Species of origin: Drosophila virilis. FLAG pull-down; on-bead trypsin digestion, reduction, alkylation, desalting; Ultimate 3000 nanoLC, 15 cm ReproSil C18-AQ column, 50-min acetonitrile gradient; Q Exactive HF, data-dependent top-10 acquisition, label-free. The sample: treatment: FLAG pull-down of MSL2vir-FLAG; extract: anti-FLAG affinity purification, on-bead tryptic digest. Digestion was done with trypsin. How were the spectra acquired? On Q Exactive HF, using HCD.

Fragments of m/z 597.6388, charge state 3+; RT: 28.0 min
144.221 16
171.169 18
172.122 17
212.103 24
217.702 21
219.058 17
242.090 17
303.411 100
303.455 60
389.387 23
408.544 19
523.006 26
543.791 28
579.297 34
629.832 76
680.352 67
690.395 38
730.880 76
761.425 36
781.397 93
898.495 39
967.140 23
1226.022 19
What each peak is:
781.397 → y(16)^2+
730.880 → y(15)^2+
629.832 → y(13)^2+
680.352 → y(14)^2+
898.495 → y(9)
690.395 → y(7)
761.425 → y(8)
579.297 → y(12)^2+
543.791 → y(11)^2+
212.103 → b(3)-18
Plausible peptides:
1) ASATTTTATSHATAAGSKR 99%
Mods: none | Matched intensity: 58% | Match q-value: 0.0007 | Species: Drosophila virilis | Measured neutral mass: 1789.895 Da